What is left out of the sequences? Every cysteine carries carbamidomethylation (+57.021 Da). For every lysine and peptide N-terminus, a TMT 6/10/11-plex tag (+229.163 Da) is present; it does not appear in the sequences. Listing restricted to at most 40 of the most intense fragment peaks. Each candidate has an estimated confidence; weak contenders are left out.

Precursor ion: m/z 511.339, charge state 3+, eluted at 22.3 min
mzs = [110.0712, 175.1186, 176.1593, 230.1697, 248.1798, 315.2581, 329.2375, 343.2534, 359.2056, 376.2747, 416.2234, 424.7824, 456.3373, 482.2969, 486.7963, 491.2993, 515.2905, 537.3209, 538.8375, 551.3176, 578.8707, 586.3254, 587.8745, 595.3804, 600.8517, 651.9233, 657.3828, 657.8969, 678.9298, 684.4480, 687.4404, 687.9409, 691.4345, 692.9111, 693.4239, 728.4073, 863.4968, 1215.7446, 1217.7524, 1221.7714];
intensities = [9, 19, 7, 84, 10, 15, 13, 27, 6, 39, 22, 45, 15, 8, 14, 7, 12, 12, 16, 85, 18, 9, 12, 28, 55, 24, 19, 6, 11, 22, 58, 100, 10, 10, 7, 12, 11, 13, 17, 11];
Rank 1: LILDKDK (confidence 0.99)
Intensity explained: 35% | Backbone bonds with an ion: 6 of 6 | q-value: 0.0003 | Protein: Unconventional myosin-Va (MYO5A, Q02440) | Residues the ladder does not order: none
Fragment matches: 376.2747 = y1, 491.2993 = y2, 424.7824 = y3++, 482.2969 = y4++, 538.8375 = y5++, 595.3804 = y6++, 343.2534 = b1, 456.3373 = b2, 684.4480 = b4, 578.8707 = b6++, 315.2581 = a1, 230.1697 = tag ion

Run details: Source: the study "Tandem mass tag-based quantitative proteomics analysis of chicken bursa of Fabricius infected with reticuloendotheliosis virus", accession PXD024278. Sample organism: Gallus gallus. Conditions of this sample: strain: specific-pathogen-free chicken; material: bursa of Fabricius; fraction: 8. Enzyme used for proteolysis: trypsin. Peptides were fragmented with HCD and the spectra were recorded on Q Exactive Plus.